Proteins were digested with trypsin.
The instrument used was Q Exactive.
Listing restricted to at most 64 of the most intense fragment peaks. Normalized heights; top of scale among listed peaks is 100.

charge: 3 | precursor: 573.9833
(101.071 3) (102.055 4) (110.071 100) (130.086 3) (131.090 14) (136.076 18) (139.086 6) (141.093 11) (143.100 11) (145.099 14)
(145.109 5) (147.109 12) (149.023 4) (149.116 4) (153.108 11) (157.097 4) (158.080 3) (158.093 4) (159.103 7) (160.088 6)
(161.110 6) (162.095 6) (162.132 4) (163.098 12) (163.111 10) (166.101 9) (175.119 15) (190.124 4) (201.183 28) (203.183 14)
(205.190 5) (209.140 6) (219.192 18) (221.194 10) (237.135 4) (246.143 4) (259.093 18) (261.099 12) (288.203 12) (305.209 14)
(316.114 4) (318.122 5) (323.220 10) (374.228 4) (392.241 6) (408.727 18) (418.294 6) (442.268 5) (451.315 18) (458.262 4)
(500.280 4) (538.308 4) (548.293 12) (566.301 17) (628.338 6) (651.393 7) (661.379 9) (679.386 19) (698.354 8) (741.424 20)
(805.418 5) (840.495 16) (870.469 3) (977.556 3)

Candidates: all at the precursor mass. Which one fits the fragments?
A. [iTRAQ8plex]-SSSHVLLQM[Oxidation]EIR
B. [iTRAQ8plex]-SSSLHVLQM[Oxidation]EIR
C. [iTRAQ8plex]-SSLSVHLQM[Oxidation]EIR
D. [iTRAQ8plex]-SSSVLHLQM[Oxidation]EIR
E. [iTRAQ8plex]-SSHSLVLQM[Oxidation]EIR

B ([iTRAQ8plex]-SSSLHVLQM[Oxidation]EIR). Totals of matched b and y ions: 6 for A, 8 for B, 6 for C, 6 for D and 6 for E.

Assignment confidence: very strong
Peak labels: y1 (175.12) | y2 (288.20) | y6 (805.42) | b1 (392.24) | b3 (566.30) | b4 (679.39) | b5++ (408.73) | b6++ (458.26) | y1-NH3 (158.09) | y4-CH4SO (500.28) | y5-CH4SO (628.34) | y6-CH4SO (741.42) | b3-H2O (548.29) | b4-H2O (661.38) | a3 (538.31) | a4 (651.39) | imm(Q) (101.07) | imm(E) (102.06) | imm(H) (110.07) | intact tag (305.21)